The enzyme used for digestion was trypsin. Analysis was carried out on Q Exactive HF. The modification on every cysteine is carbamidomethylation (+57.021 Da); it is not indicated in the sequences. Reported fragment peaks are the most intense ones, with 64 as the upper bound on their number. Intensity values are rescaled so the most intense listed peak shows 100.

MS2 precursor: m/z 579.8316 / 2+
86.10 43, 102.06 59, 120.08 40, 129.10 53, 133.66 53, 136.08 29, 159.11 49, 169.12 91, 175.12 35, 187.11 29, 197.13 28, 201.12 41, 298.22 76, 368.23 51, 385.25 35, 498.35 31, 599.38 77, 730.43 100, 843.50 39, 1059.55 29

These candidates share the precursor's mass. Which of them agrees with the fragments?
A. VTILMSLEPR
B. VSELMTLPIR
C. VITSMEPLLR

B
Matched b and y ions per candidate: 2 for A, 6 for B and 1 for C.

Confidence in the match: confident
Marked peaks:
m/z 175.12: y(1)
m/z 385.25: y(3)
m/z 599.38: y(5)
m/z 730.43: y(6)
m/z 843.50: y(7)
m/z 187.11: b(2)
m/z 368.23: y(3)-17
m/z 159.11: a(2)
m/z 86.10: immonium L/I
m/z 102.06: immonium E